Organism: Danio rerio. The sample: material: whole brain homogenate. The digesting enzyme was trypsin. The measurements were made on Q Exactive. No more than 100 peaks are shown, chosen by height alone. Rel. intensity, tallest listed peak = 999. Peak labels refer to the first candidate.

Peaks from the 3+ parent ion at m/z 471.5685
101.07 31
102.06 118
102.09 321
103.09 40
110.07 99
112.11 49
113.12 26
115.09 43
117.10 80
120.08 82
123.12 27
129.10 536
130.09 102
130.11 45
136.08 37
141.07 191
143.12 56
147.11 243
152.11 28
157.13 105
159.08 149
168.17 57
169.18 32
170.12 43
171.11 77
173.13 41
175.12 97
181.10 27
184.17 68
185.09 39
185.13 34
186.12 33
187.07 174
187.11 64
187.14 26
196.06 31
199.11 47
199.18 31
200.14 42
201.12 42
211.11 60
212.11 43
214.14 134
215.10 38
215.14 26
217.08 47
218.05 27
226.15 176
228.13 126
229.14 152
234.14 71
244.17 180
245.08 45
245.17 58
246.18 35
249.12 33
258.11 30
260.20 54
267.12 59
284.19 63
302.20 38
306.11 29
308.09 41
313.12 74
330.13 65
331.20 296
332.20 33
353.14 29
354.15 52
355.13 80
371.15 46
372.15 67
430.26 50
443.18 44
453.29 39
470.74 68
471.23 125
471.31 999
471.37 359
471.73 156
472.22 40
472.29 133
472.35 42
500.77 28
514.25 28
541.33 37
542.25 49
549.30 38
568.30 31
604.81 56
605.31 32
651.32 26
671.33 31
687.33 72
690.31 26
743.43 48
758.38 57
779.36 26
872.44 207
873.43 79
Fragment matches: 147.11 y1 | 234.14 y2 | 331.20 y3 | 430.26 y4 | 872.44 y8 | 500.77 y9++ | 549.30 y10++ | 671.33 y12++ | 187.07 b2 | 129.10 y1-H2O | 130.09 y1-NH3 | 604.81 y11-H2O++ | 159.08 a2 | 443.18 internal PSEE | 542.25 internal PSEEV | 102.06 immonium E | 130.11 y1-H2O iso1 | 332.20 y3 iso1 | 605.31 y11-H2O++ iso1 | 873.43 y8 iso1
Assignment: ADEPKPSEEVPSK [very strong]
PTMs: none | Monoisotopic mass: 1411.6831 Da | Precursor error: +0.4 ppm | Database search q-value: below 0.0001 | Protein: A kinase (PRKA) anchor protein 12b (akap12b, A0A0R4IC31) | Residues: 578-590 | Precursor neutral mass: 1411.684 Da | Order taken from the database: P6-E9